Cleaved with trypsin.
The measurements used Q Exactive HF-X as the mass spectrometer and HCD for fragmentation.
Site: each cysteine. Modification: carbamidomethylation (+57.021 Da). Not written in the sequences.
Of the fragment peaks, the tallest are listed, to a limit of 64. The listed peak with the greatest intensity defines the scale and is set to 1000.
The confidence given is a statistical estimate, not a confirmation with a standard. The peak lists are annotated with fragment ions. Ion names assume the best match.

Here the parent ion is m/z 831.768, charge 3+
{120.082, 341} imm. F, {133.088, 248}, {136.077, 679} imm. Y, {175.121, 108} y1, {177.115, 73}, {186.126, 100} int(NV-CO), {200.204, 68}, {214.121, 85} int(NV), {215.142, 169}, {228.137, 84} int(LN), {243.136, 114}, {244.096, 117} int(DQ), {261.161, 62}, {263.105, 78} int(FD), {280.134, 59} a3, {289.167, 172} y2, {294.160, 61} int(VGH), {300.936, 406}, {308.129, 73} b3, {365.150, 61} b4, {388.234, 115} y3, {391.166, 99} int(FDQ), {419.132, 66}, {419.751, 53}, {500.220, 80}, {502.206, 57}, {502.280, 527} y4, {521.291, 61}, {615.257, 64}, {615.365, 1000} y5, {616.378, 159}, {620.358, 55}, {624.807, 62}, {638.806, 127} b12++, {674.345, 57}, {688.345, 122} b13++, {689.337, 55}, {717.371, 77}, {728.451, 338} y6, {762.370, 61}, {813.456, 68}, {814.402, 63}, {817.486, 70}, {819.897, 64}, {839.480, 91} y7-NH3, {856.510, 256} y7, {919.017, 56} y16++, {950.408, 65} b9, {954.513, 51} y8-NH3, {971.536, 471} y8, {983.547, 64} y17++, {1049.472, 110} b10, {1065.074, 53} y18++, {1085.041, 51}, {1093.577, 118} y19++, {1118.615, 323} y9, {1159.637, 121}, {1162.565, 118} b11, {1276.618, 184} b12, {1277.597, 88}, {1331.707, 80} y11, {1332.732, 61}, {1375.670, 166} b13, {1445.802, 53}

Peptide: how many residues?
Residues: 22.

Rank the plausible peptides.
SGYGYEVGHVLNVFDQILNVNR
Match confidence: 0.99
Other contenders: none found

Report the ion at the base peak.
Identity of m/z 615.365: y5 - the last 5 residues (LNVNR), charge 1+.

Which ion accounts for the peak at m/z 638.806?
m/z 638.806 is labelled b12++, which refers to the first 12 residues (SGYGYEVGHVLN), charge 2+.